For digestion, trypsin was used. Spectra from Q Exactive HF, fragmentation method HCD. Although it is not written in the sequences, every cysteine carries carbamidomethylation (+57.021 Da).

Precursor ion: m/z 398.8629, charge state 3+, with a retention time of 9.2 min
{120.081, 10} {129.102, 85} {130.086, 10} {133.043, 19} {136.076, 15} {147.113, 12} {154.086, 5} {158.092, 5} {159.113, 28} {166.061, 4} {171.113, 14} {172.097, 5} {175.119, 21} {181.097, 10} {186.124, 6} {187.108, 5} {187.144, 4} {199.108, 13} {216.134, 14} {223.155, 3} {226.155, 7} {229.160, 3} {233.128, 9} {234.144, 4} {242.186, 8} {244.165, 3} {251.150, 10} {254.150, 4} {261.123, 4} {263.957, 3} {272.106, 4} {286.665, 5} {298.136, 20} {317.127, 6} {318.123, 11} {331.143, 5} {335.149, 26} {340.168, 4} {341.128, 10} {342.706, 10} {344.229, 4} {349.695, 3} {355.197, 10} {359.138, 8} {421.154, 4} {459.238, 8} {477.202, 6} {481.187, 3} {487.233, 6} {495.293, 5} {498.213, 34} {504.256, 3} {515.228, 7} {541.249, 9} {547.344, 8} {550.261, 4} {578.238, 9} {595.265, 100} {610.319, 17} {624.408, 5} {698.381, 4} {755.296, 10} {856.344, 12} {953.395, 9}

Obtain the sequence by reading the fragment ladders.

The precursor, m/z 398.8629 with charge state 3+, has neutral mass 1193.567 Da.

Series: y; read from: C-terminus; start: water plus a proton (19.018):
y1 175.119: +156.101 = R
y2 335.149: +160.030 = C(+57.02)
y3 498.213: +163.064 = Y
y4 595.265: +97.052 = P
y5 755.296: +160.031 = C(+57.02)
y6 856.344: +101.048 = T
y7 953.395: +97.051 = P
Remaining mass between the last y ion and MH+: 241.18 = a gap (could be K + L/I, in either order)

From these steps alone: <241.18>PTCPYCR.

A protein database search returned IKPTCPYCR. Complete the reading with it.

IK accounts for the 241.18 gap (calc. 241.179).
Its calculated mass is 1193.569 Da, and the precursor gives 1193.567.

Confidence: almost certain, 99%
Marked peaks: 133.043 immonium C(cam), 136.076 immonium Y, 158.092 y1-NH3, 171.113 int. PT-CO, 175.119 y1, 181.097 int. PT-H2O, 199.108 int. PT, 226.155 int. KP, 233.128 int. PY-CO, 242.186 b2, 261.123 int. PY, 298.136 y4(2+), 318.123 y2-NH3, 335.149 y2, 341.128 int. PTC-H2O, 359.138 int. PTC, 421.154 int. CPY, 477.202 y7(2+), 481.187 y3-NH3, 487.233 int. KPTC, 498.213 y3, 541.249 y8(2+), 578.238 y4-NH3, 595.265 y4, 755.296 y5, 856.344 y6, 953.395 y7